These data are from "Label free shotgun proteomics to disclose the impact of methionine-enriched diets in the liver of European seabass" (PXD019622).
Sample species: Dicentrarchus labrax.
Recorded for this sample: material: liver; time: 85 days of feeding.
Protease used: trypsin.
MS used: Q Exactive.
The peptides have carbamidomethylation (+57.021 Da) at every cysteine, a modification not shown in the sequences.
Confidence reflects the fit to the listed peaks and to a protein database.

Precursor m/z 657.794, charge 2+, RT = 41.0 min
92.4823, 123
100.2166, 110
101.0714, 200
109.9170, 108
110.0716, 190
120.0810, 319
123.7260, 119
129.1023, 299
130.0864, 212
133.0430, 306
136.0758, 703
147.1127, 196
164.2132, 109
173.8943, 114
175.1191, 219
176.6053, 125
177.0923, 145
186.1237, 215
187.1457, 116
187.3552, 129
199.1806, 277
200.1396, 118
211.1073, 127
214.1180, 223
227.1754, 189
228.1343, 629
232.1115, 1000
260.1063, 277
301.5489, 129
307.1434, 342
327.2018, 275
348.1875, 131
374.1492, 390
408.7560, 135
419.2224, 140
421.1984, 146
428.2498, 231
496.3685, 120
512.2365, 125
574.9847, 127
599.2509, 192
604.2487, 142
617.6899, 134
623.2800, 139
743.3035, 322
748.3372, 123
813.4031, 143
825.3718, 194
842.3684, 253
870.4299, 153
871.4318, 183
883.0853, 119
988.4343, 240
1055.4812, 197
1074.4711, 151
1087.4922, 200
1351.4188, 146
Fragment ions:
y1+ 147.1127
y2+ 307.1434
y4+ 599.2509
y6+ 743.3035
y7+ 842.3684
y9+ 1055.4812
b2+ 260.1063
b3+ 374.1492
y1-H2O+ 129.1023
y1-NH3+ 130.0864
a1+ 133.0430
a2+ 232.1115
imm(Y) 136.0758
Best candidate: CVNVVGSYECK
Chance of being right: 99%
Elemental formula: C54H87N15O19S2
Calculated monoisotopic mass: 1313.5744 Da
Intensity explained: 38%
Bond coverage: 7 of 10
Source protein: Fibrillin-1 (fbn1, A0A8P4KN02)
Taxon: Dicentrarchus labrax
Neutral mass: 1313.573 Da
Order not shown by the fragments: C1-V2, G6-S7, Y8-E9